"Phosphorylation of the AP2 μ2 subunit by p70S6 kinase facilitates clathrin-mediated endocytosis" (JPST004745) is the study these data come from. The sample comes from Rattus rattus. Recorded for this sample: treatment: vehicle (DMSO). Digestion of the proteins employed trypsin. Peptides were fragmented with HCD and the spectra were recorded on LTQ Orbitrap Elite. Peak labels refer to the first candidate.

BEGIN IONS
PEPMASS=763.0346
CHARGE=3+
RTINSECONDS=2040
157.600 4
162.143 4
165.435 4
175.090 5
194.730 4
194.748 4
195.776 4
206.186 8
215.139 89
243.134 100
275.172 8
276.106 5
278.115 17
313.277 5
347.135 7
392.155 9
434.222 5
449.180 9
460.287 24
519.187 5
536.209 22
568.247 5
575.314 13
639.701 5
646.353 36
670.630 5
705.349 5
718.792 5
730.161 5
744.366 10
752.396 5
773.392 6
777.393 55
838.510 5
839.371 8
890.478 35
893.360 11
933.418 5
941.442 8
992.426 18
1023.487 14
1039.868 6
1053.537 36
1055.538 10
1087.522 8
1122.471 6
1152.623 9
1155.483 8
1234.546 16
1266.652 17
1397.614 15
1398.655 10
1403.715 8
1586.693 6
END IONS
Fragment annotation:
215.139	a2
243.134	b2
275.172	y2
278.115	int(YN)
392.155	int(NYN)
460.287	y3
568.247	b9^2
575.314	y4
646.353	y5
777.393	y6
890.478	y7
941.442	y15^2
1053.537	y8
1152.623	y9
1234.546	b10
1266.652	y10
1397.614	b11
1403.715	y11
Proposed peptide: LEYNYNSHNVYIMADK[+57.0215]QK
How sure: 90%
Modified residues: carbamidomethylation on K16
Calculated mass: 2286.0739 Da
Bonds covered: 12 of 17
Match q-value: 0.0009
Measured neutral mass: 2286.082 Da
Residues the ladder does not order: L1-E2, N4-S7, Q17-K18